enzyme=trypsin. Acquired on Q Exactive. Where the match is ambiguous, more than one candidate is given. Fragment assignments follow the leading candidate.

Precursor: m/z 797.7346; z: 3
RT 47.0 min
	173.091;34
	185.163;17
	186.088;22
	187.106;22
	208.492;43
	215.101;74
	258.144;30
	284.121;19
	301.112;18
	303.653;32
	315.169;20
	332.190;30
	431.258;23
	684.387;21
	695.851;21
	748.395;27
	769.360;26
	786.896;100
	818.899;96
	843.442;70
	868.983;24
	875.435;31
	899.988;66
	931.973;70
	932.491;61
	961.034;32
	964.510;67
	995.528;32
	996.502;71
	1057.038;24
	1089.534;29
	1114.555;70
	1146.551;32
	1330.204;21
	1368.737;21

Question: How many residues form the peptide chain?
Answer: The peptide is 21 residues long.

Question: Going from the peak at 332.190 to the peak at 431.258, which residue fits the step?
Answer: The residue matching the gap of 99.068 is valine (V), residue mass 99.068.

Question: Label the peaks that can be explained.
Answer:
332.190  y3 +NAK
431.258  y4 +V
748.395  y7 +M(+15.99)AV
695.851  y12 2+
769.360  y13 2+ +M(+15.99)
818.899  y14 2+ +V
875.435  y15 2+ +L
931.973  y16 2+ +L
996.502  y17 2+ +E
1146.551  y20 2+ +DGQ
215.101  b2 +VD
315.169  y3-NH3
786.896  y14-CH4SO 2+
843.442  y15-CH4SO 2+
899.988  y16-CH4SO 2+
1114.555  y20-CH4SO 2+
187.106  a2
301.112  internal DGQ

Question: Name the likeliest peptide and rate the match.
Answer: VDGQELLVM(+15.99)REEDIM(+15.99)AVVNAK - 0.99